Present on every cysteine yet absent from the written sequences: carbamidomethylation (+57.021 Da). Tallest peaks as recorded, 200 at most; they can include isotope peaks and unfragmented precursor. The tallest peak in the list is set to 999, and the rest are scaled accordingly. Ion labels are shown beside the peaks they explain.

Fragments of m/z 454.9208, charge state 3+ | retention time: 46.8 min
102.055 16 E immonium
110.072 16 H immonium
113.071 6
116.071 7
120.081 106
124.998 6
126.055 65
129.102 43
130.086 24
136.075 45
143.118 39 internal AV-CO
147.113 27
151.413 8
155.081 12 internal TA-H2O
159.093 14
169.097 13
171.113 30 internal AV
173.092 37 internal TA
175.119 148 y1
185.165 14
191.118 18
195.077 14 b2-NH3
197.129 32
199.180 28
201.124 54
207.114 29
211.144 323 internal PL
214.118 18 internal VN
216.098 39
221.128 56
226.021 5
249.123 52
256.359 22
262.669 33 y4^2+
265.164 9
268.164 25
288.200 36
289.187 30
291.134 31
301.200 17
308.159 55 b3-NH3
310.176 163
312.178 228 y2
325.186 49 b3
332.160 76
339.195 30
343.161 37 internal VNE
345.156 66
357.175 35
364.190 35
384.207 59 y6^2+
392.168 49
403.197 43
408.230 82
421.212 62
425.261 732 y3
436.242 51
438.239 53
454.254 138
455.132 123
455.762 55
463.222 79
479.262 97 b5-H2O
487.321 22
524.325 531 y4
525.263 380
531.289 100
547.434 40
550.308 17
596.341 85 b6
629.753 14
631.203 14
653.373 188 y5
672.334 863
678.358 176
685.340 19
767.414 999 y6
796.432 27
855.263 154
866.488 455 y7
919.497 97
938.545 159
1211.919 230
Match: NPLTAVNEVLHR
Chance of being right: 99%
Other candidates: none close
Mods: none
Formula: C59H99N19O18
Calculated mass: 1361.7415 Da
Explained intensity: 49%
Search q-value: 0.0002
Organism: Chlamydomonas reinhardtii
Order not fixed by the main ion series: N1-L3, T4-A5

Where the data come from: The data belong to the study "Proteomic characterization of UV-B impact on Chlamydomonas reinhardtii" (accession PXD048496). organism=Chlamydomonas reinhardtii. Recorded for this sample: material: cells, membrane-enriched pellet; treatment: UV-B; time: 16 h; medium: High Salt Medium. The proteins were cleaved with trypsin. Run on Q Exactive HF.